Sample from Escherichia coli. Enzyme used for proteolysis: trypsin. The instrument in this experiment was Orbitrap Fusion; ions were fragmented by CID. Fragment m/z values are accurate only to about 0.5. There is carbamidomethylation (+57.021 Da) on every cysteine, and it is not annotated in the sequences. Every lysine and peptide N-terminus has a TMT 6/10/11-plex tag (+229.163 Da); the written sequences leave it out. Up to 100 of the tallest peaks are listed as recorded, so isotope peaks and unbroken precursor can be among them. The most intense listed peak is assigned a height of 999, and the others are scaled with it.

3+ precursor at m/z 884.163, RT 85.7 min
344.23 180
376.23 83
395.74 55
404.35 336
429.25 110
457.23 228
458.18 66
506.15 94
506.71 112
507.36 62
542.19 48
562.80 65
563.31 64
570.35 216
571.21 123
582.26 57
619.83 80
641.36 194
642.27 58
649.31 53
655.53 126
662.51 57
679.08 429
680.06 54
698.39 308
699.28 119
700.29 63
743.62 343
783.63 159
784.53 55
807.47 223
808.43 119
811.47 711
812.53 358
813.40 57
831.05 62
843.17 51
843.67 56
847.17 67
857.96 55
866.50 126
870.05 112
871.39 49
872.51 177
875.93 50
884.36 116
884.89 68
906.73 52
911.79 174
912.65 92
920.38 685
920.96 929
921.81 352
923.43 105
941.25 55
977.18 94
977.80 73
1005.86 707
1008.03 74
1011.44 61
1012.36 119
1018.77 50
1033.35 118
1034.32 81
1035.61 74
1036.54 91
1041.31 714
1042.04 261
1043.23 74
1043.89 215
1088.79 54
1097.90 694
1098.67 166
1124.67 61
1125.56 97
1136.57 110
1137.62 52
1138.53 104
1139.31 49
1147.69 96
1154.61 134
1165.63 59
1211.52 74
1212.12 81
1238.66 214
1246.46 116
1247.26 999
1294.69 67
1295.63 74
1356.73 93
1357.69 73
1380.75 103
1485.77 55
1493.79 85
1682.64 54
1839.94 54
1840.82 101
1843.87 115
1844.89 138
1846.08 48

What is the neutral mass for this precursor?
2649.467 Da, which is the difference m/z − 1.00728 multiplied by 3.

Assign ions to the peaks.
376.23 is y1+ +K | 807.47 is y4+ +QFR | 404.35 is y4++ | 1035.61 is y6+ +LD | 1136.57 is y7+ +T | 1356.73 is y9+ +GY | 679.08 is y9++ | 1485.77 is y10+ +E | 743.62 is y10++ | 843.67 is y12++ +AE | 1839.94 is y14+ +PG | 920.96 is y14++ | 977.18 is y15++ +L | 1005.86 is y16++ +G | 1041.31 is y17++ +A | 1097.90 is y18++ +I | 1154.61 is y19++ +I | 344.23 is b1+ +N | 457.23 is b2+ +I | 570.35 is b3+ +I | 641.36 is b4+ +A | 698.39 is b5+ +G | 811.47 is b6+ +L | 1036.54 is b9+ +PGA | 1165.63 is b10+ +E | 1294.69 is b11+ +E | 1843.87 is b16+ | 1138.53 is b19++ +QFR | 429.25 is a2+ | 458.18 is b2+ 13C | 642.27 is b4+ 13C | 699.28 is b5+ 13C | 812.53 is b6+ 13C | 1137.62 is y7+ 13C | 1357.69 is y9+ 13C | 1844.89 is b16+ 13C

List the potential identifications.
* NIIAGLPGAEEGYTLDQFRK (confidence 99%)

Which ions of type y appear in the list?
y1, y4, y6, y7, y9, y10, y12, y14, y15, y16, y17, y18 and y19.

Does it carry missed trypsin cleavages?
Number missed: 1, directly after R19.